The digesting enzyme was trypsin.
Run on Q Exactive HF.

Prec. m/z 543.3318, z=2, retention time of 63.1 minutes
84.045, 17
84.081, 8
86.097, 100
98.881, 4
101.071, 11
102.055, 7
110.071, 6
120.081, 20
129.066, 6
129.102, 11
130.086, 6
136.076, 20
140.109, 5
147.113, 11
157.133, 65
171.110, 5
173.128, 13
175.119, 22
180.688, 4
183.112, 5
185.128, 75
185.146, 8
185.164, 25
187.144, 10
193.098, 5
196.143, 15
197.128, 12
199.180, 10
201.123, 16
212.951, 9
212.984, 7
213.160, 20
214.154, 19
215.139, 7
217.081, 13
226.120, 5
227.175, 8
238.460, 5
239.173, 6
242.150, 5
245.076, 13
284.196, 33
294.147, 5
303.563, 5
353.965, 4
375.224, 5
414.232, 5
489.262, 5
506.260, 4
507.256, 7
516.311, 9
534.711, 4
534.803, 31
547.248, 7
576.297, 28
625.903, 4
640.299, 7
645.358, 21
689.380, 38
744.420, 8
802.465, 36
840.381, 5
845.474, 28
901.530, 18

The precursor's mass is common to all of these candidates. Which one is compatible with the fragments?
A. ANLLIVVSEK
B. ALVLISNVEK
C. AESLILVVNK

The peptide is ALVLISNVEK (B). The number of matched b and y ions is 1 for A, 9 for B and 1 for C.

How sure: very strong, 99%
Identified fragments:
y1 147.113
y3 375.224
y4 489.262
y5 576.297
y6 689.380
y7 802.465
y8 901.530
b2 185.128
b3 284.196
y1-18 129.102
y1-17 130.086
a2 157.133
int. IS-28 173.128
int. IS-18 183.112
int. LV-28 185.164
int. LI-28 199.180
int. IS 201.123
int. LV 213.160
int. LI 227.175
int. ISNV 414.232
Imm-E-18 84.045
Imm-K-17 84.081
Imm-L/I 86.097
Imm-E 102.055
Likely also present: QITVEELVR/2 at m/z 543.81, with y1 175.119, b2 242.150, y4 516.311, y5 645.358, y6 744.420, y7 845.474